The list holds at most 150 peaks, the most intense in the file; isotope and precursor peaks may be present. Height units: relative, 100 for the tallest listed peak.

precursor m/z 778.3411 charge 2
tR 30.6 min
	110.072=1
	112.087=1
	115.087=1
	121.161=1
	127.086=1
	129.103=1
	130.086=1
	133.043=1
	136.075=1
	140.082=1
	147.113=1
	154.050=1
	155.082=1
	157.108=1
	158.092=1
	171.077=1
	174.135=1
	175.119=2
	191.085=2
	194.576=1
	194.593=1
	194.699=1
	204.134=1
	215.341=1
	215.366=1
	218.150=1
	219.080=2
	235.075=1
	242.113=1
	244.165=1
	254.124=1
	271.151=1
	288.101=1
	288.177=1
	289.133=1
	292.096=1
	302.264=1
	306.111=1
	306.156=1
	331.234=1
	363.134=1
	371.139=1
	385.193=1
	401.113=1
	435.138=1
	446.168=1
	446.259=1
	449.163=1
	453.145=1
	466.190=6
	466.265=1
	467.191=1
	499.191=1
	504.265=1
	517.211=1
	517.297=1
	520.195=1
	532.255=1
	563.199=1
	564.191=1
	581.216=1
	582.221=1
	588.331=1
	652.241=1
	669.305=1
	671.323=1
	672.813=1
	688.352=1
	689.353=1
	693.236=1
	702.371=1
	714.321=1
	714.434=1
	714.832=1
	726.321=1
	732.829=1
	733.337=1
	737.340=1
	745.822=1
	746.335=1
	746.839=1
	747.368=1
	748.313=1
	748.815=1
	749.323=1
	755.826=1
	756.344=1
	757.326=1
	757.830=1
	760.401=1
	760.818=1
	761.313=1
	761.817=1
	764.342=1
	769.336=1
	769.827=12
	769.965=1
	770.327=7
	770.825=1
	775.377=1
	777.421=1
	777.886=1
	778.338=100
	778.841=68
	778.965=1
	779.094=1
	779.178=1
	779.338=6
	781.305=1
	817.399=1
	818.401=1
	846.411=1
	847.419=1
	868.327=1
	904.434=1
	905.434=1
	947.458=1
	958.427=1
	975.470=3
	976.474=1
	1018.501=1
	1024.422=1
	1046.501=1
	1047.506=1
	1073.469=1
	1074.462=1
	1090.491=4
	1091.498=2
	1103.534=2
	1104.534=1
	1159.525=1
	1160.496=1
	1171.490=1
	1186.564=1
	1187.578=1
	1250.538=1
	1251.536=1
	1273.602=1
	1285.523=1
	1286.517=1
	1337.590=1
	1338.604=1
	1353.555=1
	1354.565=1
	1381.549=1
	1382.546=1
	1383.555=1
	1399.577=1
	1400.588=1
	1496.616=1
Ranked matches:
1) M[Oxidation]ASM[Oxidation]GAASDNAADLAK, 99%
PTMs: oxidation on M1 and oxidation on M4 | Formula: C60H102N18O26S2 | Calculated monoisotopic mass: 1554.6654 Da | Error: +1.4 ppm | Cleavages seen: 14 of 15 | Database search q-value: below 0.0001 | Precursor neutral mass: 1554.668 Da
Peak assignments:
147.113 → y(1)
218.150 → y(2)
331.234 → y(3)
446.259 → y(4)
517.297 → y(5)
588.331 → y(6)
702.371 → y(7)
817.399 → y(8)
904.434 → y(9)
975.470 → y(10)
1046.501 → y(11)
1103.534 → y(12)
1337.590 → y(14)
669.305 → y(14)++
219.080 → b(2)
306.111 → b(3)
453.145 → b(4)
581.216 → b(6)
652.241 → b(7)
129.103 → y(1)-H2O
130.086 → y(1)-NH3
958.427 → y(10)-NH3
1186.564 → y(13)-CH4SO
1273.602 → y(14)-CH4SO
155.082 → b(2)-CH4SO
242.113 → b(3)-CH4SO
288.101 → b(3)-H2O
435.138 → b(4)-H2O
446.168 → b(5)-CH4SO
563.199 → b(6)-H2O
191.085 → a(2)
746.335 → parent-CH4SO++
769.336 → parent-H2O++
769.827 → parent-NH3++
778.338 → parent++
235.075 → int(SM[Oxidation])
292.096 → int(SM[Oxidation]G)
363.134 → int(ASM[Oxidation]G)
582.221 → b(6) isotope
746.839 → parent-CH4SO++ isotope
770.327 → parent-NH3++ isotope
770.825 → parent-NH3++ 2nd isotope
778.841 → parent++ isotope
818.401 → y(8) isotope
905.434 → y(9) isotope
976.474 → y(10) isotope
1047.506 → y(11) isotope
1104.534 → y(12) isotope
1338.604 → y(14) isotope

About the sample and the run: organism=Ectocarpus siliculosus. Sample conditions: strain: Ec32; material: histones from isolated nuclei; extract: acid-extracted histones, SDS-PAGE gel band, protease digest. Protease: trypsin. MS2 spectra: HCD, acquired on Q Exactive HF-X.